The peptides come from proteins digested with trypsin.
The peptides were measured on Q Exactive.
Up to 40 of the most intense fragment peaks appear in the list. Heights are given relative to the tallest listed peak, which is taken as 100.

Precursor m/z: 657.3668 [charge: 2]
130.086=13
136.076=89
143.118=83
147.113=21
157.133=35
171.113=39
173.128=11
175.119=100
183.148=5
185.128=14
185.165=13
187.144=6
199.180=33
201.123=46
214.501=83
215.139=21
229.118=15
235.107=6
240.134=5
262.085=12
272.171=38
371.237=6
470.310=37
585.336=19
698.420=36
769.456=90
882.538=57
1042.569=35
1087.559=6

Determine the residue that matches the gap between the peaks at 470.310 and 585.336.
gap=115.026; residue=aspartate (D); residue mass=115.027

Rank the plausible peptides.
1. GITC[Carbamidomethyl]LALDVVPR (prob. 99%)

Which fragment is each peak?
143.12 a2; 157.13 LA-CO internal; 171.11 b2; 175.12 y1; 185.13 LA internal; 187.14 IT-CO internal; 201.12 LD-CO internal; 215.14 IT internal; 229.12 LD internal; 262.09 TC[Carbamidomethyl] internal; 272.17 y2; 371.24 y3; 470.31 y4; 585.34 y5; 698.42 y6; 769.46 y7; 882.54 y8

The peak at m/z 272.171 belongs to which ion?
The ion y2 gives the peak at m/z 272.171; it corresponds to the last 2 residues (PR), charge 1+.

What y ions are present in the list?
y1, y2, y3, y4, y5, y6, y7 and y8.

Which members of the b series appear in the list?
b2.